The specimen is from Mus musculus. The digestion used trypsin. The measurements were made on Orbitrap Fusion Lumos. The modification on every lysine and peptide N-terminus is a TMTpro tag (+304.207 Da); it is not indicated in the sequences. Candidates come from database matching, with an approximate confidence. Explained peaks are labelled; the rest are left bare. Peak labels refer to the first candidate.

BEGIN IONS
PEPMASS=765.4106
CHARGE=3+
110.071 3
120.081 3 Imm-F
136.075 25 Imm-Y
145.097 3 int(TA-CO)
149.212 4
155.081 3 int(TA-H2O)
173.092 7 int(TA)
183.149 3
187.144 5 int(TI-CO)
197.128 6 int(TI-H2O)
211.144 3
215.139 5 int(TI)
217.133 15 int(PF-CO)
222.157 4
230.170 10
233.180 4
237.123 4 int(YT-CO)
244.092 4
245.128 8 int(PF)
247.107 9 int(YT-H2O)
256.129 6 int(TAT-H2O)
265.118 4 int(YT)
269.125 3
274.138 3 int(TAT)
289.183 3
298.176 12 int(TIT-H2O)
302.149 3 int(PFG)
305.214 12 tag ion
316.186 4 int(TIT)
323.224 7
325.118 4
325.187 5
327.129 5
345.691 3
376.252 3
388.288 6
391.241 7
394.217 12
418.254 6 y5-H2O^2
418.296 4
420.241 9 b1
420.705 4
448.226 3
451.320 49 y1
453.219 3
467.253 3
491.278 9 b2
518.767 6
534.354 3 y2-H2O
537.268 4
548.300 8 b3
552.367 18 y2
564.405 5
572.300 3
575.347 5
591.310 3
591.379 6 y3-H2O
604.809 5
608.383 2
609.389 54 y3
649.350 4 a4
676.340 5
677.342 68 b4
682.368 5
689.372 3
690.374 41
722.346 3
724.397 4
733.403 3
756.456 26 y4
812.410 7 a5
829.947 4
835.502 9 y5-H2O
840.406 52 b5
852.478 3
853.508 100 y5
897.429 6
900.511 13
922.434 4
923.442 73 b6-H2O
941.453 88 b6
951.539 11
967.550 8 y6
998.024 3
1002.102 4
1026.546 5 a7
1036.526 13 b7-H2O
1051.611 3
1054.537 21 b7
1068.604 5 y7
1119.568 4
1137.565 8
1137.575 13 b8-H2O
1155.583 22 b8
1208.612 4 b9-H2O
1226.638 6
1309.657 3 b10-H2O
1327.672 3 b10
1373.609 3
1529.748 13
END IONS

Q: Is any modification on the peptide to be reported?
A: Negative.

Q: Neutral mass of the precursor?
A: Result 2293.210 Da; calc: (m/z − 1.00728) × 3.

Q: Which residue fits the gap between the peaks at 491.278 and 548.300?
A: Delta = 57.022; match: glycine (G) (residue mass 57.021).

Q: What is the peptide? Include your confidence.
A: DAGEYTITATNPFGTK (confident)

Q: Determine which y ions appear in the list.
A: y1, y2, y3, y4, y5, y6 and y7.